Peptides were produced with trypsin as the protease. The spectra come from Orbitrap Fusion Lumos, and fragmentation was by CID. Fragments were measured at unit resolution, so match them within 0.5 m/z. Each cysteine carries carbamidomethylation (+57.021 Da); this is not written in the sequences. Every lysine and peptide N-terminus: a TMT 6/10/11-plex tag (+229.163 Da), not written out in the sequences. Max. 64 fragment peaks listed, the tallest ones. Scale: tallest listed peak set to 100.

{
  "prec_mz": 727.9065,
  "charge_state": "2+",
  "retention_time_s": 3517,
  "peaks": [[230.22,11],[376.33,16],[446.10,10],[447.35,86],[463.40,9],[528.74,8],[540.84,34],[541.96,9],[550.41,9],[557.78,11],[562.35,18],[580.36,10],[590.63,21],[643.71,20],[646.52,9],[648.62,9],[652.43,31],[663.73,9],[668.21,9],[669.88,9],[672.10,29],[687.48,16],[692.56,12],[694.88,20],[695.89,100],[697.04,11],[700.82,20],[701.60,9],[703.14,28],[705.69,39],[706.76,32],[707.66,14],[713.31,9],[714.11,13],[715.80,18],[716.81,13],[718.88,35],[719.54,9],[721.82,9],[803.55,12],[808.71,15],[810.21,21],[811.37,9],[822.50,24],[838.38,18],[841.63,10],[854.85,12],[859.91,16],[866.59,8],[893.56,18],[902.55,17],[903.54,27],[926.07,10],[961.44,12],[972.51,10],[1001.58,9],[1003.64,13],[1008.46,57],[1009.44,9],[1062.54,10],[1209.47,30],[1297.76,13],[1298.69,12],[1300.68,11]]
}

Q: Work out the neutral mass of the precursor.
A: First m/z − 1.00728, then × 2: 1453.798 Da.

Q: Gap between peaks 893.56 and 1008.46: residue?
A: Observed difference: 114.90. Matching residue: aspartate (D). Residue mass: 115.03.

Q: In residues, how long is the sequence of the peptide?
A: The peptide is 9 residues long.

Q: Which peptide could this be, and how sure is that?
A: YCVAVADAK, probability 0.99

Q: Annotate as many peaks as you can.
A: 376.33 is y1 | 447.35 is y2 | 562.35 is y3 | 803.55 is y6 | 902.55 is y7 | 1062.54 is y8 | 652.43 is b3 | 822.50 is b5 | 893.56 is b6 | 1008.46 is b7 | 718.88 is parent-H2O(2+) | 1009.44 is b7 13C